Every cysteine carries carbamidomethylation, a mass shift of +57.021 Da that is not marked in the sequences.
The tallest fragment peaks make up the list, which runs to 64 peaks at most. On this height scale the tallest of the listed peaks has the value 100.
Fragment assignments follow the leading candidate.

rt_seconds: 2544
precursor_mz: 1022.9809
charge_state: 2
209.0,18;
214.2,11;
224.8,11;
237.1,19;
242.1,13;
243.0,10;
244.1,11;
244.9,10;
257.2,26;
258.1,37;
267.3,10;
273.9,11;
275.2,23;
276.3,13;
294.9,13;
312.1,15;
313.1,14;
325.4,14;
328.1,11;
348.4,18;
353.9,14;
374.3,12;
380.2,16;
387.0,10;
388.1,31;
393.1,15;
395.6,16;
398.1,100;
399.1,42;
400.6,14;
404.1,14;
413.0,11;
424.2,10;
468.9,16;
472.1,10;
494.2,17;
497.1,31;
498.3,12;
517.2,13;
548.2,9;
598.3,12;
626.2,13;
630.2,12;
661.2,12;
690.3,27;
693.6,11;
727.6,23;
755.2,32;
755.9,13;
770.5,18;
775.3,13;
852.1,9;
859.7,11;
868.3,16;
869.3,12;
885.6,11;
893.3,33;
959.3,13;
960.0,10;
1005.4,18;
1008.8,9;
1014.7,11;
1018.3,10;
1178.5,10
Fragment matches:
  275.2 y2
  388.1 y3
  661.2 y5
  893.3 y14^2+
  398.1 b3
  497.1 b4
  626.2 b5
  755.2 b6
  868.3 b7
  257.2 y2-H2O
  258.1 y2-NH3
  380.2 b3-H2O
  598.3 a5
  498.3 b4 isotope
What it could be:
1. MEHVEELCENLCILQK, 0.99
Modified residues: only the fixed ones; Formula: C85H141N23O29S3; Calculated monoisotopic mass: 2043.9428 Da; Share of listed intensity explained: 36%; Cleavages seen: 9 of 15; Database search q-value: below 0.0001; Taxon: Bacillus subtilis; Residues whose order the peaks leave open: M1-E2, C8-L11, C12-I13, Q15-K16

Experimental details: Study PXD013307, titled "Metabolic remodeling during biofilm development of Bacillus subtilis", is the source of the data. The origin of the sample is Bacillus subtilis subsp. subtilis NCIB 3610 = ATCC 6051 = DSM 10. Time-resolved study of metabolic remodeling during pellicle biofilm development in Bacillus subtilis, combining metabolomics, transcriptomics and proteomics. Biofilm cells were sampled at time points from 8 to 32 hours of growth; these runs are proteomic analyses of late biofilm time points. Experimental condition: strain: NCIB 3610; material: pellicle biofilm cells; time: 28 h. Proteolysis: trypsin. Fragmentation type: HCD. Fragment m/z values are accurate only to about 0.5.